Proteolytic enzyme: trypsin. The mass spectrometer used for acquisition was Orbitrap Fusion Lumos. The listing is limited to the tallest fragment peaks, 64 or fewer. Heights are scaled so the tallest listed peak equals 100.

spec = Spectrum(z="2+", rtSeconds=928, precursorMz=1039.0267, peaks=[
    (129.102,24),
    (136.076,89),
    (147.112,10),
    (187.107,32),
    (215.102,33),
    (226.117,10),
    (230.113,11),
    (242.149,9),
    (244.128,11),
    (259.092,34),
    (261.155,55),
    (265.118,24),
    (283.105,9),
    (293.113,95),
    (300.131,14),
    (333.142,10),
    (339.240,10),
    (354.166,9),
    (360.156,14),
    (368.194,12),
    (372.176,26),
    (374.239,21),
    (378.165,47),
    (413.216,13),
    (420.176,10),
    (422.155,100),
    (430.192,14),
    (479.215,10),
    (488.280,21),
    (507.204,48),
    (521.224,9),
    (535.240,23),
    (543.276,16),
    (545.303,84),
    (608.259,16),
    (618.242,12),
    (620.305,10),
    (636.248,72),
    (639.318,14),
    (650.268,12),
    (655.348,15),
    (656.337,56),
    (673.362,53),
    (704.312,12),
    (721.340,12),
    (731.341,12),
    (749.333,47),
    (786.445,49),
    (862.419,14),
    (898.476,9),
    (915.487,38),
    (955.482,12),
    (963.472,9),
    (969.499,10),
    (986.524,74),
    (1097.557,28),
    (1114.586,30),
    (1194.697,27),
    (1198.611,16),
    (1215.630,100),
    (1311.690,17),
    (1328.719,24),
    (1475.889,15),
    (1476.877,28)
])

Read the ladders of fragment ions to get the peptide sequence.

Charge 2+ and m/z 1039.0267 put the neutral mass of the precursor at 2076.039 Da.

Series: y; read from: C-terminus; start: water plus a proton (19.018):
y1 147.112: +128.094 = K
y2 261.155: +114.043 = N
y3 374.239: +113.084 = L/I
y4 488.280: +114.041 = N
y5 545.303: +57.023 = G
y6 673.362: +128.059 = Q
y7 786.445: +113.083 = L/I
y8 915.487: +129.042 = E
y9 986.524: +71.037 = A
y10 1114.586: +128.062 = Q
y11 1215.630: +101.044 = T
y12 1328.719: +113.089 = L/I
Intact peptide (MH+) less the final y ion: 748.33 = unidentified residues

b ions: N-terminus first, starting mass one proton (1.007):
b2 215.102: +214.095 = a gap, perhaps D + V
b3 378.165: +163.063 = Y
b4 507.204: +129.039 = E
b5 636.248: +129.044 = E
b6 749.333: +113.085 = L/I
b7 862.419: +113.086 = L/I
b8 963.472: +101.053 = T

Result: <gap 214.095>YEELLTQAELQGNLNK, incomplete where a mass is shown. Mass does not tell L from I, so L stands for either.

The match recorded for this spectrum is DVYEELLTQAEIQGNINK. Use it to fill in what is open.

Gap 214.095 -> DV (214.095)
Calculated mass 2076.038 Da; observed 2076.039 Da.

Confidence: 99%
Assignments:
- y1, 147.112
- y2, 261.155
- y3, 374.239
- y4, 488.280
- y5, 545.303
- y6, 673.362
- y7, 786.445
- y8, 915.487
- y9, 986.524
- y10, 1114.586
- y11, 1215.630
- y12, 1328.719
- b2, 215.102
- b3, 378.165
- b4, 507.204
- b5, 636.248
- b6, 749.333
- b7, 862.419
- b8, 963.472
- y1-H2O, 129.102
- y2-NH3, 244.128
- y6-NH3, 656.337
- y9-NH3, 969.499
- y10-NH3, 1097.557
- y11-NH3, 1198.611
- y12-NH3, 1311.690
- b3-H2O, 360.156
- b5-H2O, 618.242
- a2, 187.107
- a4, 479.215
- a5, 608.259
- a6, 721.340
- int(TQ), 230.113
- int(IQ), 242.149
- int(EE), 259.092
- int(YE-CO), 265.118
- int(YE), 293.113
- int(QGN), 300.131
- int(EEL-H2O), 354.166
- int(EEL), 372.176
- int(IQGN), 413.216
- int(YEE), 422.155
- int(TQAE), 430.192
- int(VYEE), 521.224
- int(YEEL), 535.240
- Imm-Y, 136.076